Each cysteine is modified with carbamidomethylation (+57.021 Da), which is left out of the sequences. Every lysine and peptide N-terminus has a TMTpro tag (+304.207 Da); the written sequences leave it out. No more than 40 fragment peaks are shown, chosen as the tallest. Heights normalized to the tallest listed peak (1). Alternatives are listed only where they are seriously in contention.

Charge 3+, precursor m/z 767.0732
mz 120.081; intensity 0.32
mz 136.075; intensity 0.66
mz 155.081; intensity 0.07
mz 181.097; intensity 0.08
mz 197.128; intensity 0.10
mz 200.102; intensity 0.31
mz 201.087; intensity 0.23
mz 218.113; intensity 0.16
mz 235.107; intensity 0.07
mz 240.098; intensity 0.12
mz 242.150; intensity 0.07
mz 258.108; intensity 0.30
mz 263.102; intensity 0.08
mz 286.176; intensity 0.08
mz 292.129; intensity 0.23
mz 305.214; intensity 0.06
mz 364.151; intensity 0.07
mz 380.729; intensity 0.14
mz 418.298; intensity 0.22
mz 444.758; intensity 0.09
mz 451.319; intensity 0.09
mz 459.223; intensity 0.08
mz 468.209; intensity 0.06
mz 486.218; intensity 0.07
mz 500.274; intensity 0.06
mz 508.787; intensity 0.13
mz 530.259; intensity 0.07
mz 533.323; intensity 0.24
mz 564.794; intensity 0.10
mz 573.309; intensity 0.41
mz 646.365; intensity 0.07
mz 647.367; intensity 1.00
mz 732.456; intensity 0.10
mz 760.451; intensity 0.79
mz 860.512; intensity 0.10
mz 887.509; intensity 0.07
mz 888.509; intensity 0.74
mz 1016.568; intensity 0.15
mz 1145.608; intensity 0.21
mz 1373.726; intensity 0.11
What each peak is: y(2) +QA 218.113, b(1) +L 418.298, b(2) +D 533.323, b(3) +N 647.367, b(4) +L 760.451, b(5) +Q 888.509, b(6) +Q 1016.568, b(7) +E 1145.608, b(9) +ID 1373.726, y(2)-H2O 200.102, y(2)-NH3 201.087, y(3)-NH3 364.151, a(4) 732.456, a(5) 860.512, internal DF-CO 235.107, internal QE-H2O 240.098, internal LQ 242.150, internal QE 258.108, internal DF 263.102, internal LTA 286.176, internal YQ 292.129, internal QEID 486.218, immonium F 120.081, immonium Y 136.075, whole tag 305.214
First choice: LDNLQQEIDFLTALYQA
Confidence in the match: 99%
Formula: C98[13C]7H164N22[15N]2O33; Theoretical neutral mass: 2298.2068 Da; Precursor error: -3.9 ppm; Intensity explained: 80%; Neutral mass: 2298.198 Da; Stretches of unproven order: I8-D9, F10-Y15, Q16-A17

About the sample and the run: Species: Homo sapiens. Digestion protease: trypsin. The measurements used Orbitrap Exploris 480 as the mass spectrometer and HCD for fragmentation.